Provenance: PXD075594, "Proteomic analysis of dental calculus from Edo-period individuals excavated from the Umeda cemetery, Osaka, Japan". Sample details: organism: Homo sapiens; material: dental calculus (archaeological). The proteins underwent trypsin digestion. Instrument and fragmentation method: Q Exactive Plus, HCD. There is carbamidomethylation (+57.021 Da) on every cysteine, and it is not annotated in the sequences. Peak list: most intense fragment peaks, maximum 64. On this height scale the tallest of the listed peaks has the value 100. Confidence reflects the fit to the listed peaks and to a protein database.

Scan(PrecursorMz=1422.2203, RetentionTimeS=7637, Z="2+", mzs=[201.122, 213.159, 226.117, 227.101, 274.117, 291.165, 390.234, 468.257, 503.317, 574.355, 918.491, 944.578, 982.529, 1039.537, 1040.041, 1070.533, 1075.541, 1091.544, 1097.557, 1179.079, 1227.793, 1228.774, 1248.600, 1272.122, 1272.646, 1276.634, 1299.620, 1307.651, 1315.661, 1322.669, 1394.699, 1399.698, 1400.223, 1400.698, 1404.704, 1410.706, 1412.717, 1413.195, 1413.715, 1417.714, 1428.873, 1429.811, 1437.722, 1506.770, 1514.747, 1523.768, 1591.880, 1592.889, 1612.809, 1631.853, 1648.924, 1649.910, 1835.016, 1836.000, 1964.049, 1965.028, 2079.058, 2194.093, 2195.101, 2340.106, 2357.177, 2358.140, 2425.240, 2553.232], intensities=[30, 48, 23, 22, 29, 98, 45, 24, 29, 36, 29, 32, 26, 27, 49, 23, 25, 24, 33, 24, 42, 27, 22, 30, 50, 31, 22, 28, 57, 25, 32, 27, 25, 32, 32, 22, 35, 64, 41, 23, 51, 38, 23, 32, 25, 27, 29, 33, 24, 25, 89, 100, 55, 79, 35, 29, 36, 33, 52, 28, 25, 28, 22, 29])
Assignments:
291.165 → y3 +GSK
390.234 → y4 +V
503.317 → y5 +L
574.355 → y6 +A
944.578 → y9 +RLT
1227.793 → y12 +ALV
1429.811 → y14 +SN(+0.98)
1592.889 → y15 +Y
1649.910 → y16 +G
1836.000 → y17 +W
918.491 → y17++
1965.028 → y18 +E
2079.058 → y19 +N
1040.041 → y19++
2194.093 → y20 +D
1097.557 → y20++
2357.177 → y21 +Y
1179.079 → y21++
1272.122 → y22++ +W
1315.661 → y23++ +S
213.159 → b2 +VL
2340.106 → b20
1276.634 → b22++ +LV
468.257 → b4-H2O
1412.717 → precursor-H2O++
1413.195 → precursor-NH3++
201.122 → int LS
274.117 → int SW
2195.101 → y20 isotope
Candidate: VLSWYDNEWGYSN(+0.98)ALVRLTALVGSK as its M+1 isotope (confidence 85%)
Mods: deamidation on N13; Molecular formula: C131H196N32O39; Calculated monoisotopic mass: 2841.4337 Da; Matched intensity: 53%; Bonds covered: 16 of 24; Order not fixed by the main ion series: V1-L2, S12-N13, A14-V16, R17-T19, G23-K25